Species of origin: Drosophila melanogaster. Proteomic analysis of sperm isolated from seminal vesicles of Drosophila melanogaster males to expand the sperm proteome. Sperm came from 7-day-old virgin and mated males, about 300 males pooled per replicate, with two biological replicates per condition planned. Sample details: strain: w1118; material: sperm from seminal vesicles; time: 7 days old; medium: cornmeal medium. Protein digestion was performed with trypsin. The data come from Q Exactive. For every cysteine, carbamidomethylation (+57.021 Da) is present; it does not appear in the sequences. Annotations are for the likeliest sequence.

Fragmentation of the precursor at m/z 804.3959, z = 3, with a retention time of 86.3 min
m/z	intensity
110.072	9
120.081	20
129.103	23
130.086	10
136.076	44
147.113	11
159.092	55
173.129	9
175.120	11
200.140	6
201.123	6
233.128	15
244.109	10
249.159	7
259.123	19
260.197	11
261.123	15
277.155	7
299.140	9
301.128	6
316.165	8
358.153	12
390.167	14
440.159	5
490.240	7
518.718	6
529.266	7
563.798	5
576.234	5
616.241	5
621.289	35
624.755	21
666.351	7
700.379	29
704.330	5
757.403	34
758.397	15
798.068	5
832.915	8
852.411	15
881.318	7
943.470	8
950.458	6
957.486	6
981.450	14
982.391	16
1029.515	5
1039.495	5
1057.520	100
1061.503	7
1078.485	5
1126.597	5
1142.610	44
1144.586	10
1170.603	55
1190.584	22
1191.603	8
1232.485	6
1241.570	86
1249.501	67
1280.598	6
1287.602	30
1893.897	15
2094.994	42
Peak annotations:
y1+ +K: 147.113
y2+ +L: 260.197
y7+: 852.411
y8+ +E: 981.450
y10+ +PY: 1241.570
y10++: 621.289
b4+: 490.240
b6+ +PL: 700.379
b7+ +G: 757.403
b8+ +W: 943.470
b9+ +N: 1057.520
b9++: 529.266
b10+ +I: 1170.603
y1-H2O+: 129.103
y1-NH3+: 130.086
b9-H2O+: 1039.495
a10+: 1142.610
int(PY-CO): 233.128
int(GW): 244.109
int(PY): 261.123
int(WN): 301.128
int(GWN): 358.153
int(PYE): 390.167
imm(F): 120.081
imm(Y): 136.076
imm(W): 159.092
Match: REFGPLGWNIPYEFNESDLK
How sure: 99%
Modifications: none; Molecular formula: C112H159N27O33; Error: +2.7 ppm; Bond coverage: 10 of 19; Measured neutral mass: 2410.166 Da; Order taken from the database: R1-G4, P5-L6, P11-Y12, F14-D18